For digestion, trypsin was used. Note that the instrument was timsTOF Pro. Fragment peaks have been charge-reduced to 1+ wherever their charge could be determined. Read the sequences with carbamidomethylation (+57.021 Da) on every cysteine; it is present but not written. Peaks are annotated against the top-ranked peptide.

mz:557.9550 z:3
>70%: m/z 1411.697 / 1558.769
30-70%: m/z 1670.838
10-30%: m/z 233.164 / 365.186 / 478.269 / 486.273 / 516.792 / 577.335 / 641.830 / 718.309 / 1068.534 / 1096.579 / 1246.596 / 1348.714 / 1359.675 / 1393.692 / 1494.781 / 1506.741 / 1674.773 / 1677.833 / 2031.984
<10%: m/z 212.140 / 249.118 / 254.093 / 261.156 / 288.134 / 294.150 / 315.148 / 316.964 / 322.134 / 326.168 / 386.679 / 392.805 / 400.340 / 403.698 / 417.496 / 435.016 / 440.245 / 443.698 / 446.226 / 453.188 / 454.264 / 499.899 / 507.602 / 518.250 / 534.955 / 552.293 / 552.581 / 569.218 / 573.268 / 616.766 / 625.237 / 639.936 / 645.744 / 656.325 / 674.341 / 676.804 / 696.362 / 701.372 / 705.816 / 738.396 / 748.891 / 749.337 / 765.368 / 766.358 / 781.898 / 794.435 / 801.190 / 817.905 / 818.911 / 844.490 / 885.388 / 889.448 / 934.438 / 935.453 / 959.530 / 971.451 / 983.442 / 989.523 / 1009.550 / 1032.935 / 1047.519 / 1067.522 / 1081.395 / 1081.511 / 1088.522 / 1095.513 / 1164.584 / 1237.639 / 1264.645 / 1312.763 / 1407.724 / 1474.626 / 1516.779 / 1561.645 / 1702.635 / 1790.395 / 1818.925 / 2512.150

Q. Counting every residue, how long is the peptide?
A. Length: 14 residues.

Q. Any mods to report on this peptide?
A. Yes; oxidation on M13.

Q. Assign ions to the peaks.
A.
ion	m/z
y2 +M[+15.9949]K	294.150
y3 +A	365.186
y4 +L	478.269
y5 +V	577.335
y8 +GPL	844.490
y9 +D	959.530
y10 +H	1096.579
y11++ +W	641.830
y12 +E	1411.697
y13 +F	1558.769
b2 +LF	261.156
b7	885.388
b9 +PL	1095.513
y11-H2O	1264.645
y12-H2O	1393.692
a2	233.164
a9	1067.522
int EWH	453.188

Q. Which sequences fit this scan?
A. LFEWHDGPLVLAM[+15.9949]K
Assignment confidence: 0.99
Next best: none close

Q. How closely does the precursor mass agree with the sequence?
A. Compared with the calculated m/z (557.9570), the error amounts to -3.5 ppm.

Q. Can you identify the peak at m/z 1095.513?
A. The peak at m/z 1095.513 is the ion b9, which here means the first 9 residues (LFEWHDGPL), charge 1+.

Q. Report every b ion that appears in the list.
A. b2, b7 and b9.